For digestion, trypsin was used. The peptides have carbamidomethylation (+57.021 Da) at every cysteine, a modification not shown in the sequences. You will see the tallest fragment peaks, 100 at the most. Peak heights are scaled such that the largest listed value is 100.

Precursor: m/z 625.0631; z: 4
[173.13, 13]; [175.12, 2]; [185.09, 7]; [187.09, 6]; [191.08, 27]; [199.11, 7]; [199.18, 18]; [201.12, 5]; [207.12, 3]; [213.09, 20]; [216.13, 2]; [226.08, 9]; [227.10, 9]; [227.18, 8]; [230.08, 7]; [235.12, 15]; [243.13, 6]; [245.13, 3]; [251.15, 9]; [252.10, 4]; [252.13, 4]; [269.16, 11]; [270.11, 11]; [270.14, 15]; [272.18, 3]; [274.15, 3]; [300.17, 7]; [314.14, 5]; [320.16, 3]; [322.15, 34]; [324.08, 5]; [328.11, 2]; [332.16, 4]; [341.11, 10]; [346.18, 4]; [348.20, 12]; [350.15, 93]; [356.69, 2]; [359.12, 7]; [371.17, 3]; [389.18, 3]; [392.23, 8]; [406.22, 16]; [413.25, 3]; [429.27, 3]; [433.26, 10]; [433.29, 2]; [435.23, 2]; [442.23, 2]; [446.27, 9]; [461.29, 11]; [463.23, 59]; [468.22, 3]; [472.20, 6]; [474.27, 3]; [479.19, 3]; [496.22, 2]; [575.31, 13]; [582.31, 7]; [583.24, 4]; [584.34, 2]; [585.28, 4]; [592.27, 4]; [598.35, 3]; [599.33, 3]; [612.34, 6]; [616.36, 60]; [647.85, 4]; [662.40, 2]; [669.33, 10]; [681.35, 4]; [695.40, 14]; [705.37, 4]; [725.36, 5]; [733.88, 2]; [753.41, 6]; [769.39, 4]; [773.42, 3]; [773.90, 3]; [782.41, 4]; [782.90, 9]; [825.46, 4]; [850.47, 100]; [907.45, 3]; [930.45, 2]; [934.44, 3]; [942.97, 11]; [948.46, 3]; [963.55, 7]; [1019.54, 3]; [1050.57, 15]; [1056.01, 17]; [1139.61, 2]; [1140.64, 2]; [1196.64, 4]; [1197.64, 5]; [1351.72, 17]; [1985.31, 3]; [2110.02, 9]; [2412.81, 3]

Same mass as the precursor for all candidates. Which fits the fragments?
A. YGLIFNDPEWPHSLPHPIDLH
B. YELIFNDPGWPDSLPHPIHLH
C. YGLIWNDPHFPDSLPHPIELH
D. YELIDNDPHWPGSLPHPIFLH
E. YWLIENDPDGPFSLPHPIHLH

Selected: E, YWLIENDPDGPFSLPHPIHLH. Matched b and y ions stand at 2 for A, 7 for B, 1 for C, 2 for D and 17 for E.

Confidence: 0.99
Assigned peaks:
173.13  int. SL-CO
185.09  int. DP-CO
199.18  int. LI-CO
201.12  int. SL
207.12  int. PH-CO
213.09  int. DP
227.18  int. LI
230.08  int. ND
235.12  int. PH
243.13  int. IE
245.13  int. PF
251.15  y2-H2O
269.16  y2
270.11  int. PDG
272.18  int. WL-CO
300.17  int. WL
322.15  a2
328.11  int. DPD
332.16  int. PFS
341.11  int. END-H2O
348.20  int. LPH
350.15  b2
359.12  int. END
389.18  int. GPFS
406.22  y3
435.23  a3
461.29  int. PIHL
463.23  b3
472.20  int. IEND
582.31  int. PHPIH
599.33  y10^2
616.36  y5
647.85  y11^2
695.40  int. PHPIHL
705.37  b5
733.88  y13^2
753.41  y6
773.42  y14-H2O^2
782.41  y14^2
850.47  y7
934.44  b7
963.55  y8
1050.57  y9
1197.64  y10
1351.72  y12